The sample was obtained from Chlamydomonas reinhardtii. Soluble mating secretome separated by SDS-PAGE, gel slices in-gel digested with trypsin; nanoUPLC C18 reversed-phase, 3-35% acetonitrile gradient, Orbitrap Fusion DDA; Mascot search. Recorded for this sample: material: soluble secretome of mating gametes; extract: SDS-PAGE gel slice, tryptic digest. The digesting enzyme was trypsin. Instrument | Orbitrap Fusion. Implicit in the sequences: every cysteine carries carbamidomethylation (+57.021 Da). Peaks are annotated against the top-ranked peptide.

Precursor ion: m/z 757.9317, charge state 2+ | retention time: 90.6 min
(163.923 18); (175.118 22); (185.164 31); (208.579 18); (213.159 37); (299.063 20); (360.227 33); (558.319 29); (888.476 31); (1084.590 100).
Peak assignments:
- 558.319: y6
- 888.476: y10
- 1084.590: y12 +PV
- 213.159: b2 +VI
- 360.227: b3 +F
- 185.164: a2
Peptide candidates:
* VIFAPVGATTPGSGLK (90%)
PTMs: none; Chemical formula: C70H115N17O20; Theoretical neutral mass: 1513.8504 Da; Bonds covered: 5 of 15; Taxon: Chlamydomonas reinhardtii; Observed mass: 1513.849 Da; Stretches of unproven order: V1-I2, P5-V6, G7-T10, P11-K16